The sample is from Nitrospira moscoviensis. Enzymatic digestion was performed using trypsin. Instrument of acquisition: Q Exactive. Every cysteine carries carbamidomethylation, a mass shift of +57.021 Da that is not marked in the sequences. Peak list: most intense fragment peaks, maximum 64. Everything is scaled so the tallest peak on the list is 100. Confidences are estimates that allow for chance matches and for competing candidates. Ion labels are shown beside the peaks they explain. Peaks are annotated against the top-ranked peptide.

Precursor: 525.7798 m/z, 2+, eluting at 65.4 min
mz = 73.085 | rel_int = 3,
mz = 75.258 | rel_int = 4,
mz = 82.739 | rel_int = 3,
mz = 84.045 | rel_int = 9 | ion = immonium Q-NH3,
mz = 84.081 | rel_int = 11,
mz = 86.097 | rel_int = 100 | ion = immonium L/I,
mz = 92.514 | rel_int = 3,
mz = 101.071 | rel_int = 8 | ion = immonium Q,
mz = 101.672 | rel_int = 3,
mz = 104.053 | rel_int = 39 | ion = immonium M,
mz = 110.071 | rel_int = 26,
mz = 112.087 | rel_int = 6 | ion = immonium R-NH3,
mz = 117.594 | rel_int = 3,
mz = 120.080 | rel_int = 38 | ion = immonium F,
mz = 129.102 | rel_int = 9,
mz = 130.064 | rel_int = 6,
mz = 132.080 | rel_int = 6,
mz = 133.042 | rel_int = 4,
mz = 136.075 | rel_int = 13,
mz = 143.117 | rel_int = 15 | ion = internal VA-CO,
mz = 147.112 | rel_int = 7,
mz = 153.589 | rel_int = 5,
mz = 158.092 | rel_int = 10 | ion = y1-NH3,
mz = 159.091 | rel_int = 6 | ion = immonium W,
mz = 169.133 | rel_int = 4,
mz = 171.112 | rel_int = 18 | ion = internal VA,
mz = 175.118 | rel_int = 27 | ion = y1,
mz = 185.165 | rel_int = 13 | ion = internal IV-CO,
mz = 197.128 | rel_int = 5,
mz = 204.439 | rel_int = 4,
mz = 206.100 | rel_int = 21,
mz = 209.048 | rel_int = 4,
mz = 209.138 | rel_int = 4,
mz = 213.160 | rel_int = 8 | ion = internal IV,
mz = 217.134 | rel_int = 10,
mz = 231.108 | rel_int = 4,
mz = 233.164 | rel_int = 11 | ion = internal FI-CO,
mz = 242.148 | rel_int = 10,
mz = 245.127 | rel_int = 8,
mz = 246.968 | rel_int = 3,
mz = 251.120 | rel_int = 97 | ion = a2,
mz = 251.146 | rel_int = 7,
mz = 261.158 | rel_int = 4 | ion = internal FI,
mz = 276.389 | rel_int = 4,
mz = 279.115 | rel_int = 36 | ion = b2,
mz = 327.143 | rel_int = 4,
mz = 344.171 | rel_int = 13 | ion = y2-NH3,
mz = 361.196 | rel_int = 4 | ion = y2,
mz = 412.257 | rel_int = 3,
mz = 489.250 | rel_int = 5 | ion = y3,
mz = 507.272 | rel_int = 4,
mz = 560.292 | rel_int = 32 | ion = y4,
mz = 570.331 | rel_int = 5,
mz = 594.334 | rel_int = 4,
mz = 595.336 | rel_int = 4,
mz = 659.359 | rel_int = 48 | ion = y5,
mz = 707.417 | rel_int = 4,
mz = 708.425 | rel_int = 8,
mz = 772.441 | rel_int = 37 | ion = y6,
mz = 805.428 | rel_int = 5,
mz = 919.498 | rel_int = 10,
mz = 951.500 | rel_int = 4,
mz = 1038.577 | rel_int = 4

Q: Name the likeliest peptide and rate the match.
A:
1. MFIVAQWR, probability 99%

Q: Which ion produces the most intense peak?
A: The ion immonium L/I gives the peak at m/z 86.097; it corresponds to the immonium ion of leucine or isoleucine.

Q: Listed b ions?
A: b2.

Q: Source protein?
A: Putative Tn7-like transposition protein C (NITMOv2_4278, A0A0K2GI82), residues 346 to 353.

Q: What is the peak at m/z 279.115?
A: The m/z 279.115 peak is b2, meaning the first 2 residues (MF), charge 1+.